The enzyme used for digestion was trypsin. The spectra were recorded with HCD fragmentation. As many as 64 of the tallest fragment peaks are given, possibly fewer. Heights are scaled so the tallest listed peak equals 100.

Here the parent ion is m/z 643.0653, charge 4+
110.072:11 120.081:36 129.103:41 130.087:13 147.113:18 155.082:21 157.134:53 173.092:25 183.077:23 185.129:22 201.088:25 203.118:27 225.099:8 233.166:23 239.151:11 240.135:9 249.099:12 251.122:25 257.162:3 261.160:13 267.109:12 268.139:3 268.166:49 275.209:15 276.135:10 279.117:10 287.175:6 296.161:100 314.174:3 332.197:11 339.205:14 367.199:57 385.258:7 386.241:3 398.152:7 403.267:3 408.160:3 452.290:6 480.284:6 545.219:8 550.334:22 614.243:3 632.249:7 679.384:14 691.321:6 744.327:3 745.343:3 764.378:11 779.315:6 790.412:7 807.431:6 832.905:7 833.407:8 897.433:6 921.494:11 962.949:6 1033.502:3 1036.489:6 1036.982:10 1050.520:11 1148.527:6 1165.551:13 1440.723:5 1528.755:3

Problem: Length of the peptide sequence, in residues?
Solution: The peptide has 21 residues.

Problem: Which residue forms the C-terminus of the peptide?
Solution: The residue is lysine (K).

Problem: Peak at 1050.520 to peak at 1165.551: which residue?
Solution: They sit 115.031 apart, and that matches aspartate (D) (residue mass 115.027).

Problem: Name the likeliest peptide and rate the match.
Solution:
1. EAIAIFMEHSFKDENQEFQKK | 99%

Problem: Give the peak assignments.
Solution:
* 147.113 = y1
* 275.209 = y2
* 403.267 = y3
* 550.334 = y4
* 679.384 = y5
* 807.431 = y6
* 921.494 = y7
* 1050.520 = y8
* 1165.551 = y9
* 1440.723 = y11
* 764.378 = y12(2+)
* 832.905 = y13(2+)
* 897.433 = y14(2+)
* 962.949 = y15(2+)
* 1036.489 = y16(2+)
* 691.321 = y16(3+)
* 201.088 = b2
* 314.174 = b3
* 129.103 = y1-18
* 130.087 = y1-17
* 385.258 = y3-18
* 386.241 = y3-17
* 790.412 = y6-17
* 1033.502 = y8-17
* 1148.527 = y9-17
* 183.077 = b2-18
* 296.161 = b3-18
* 367.199 = b4-18
* 480.284 = b5-18
* 173.092 = a2
* 157.134 = AI-28 internal
* 185.129 = AI internal
* 225.099 = HS internal
* 233.166 = IF-28 internal
* 249.099 = EH-18 internal
* 251.122 = FM-28 internal
* 257.162 = QK internal
* 261.160 = IF internal
* 267.109 = EH internal
* 276.135 = FQ internal
* 279.117 = FM internal
* 332.197 = AIF internal
* 398.152 = MEH internal
* 408.160 = FME internal
* 545.219 = FMEH internal
* 110.072 = H immonium
* 120.081 = F immonium
* 833.407 = y13(2+)+i
* 1036.982 = y16(2+)+i

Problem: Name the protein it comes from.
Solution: Guanylate-binding protein 6 (GBP6, Q6ZN66), residues 362 to 382.

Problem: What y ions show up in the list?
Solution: y1, y2, y3, y4, y5, y6, y7, y8, y9, y11, y12, y13, y14, y15 and y16.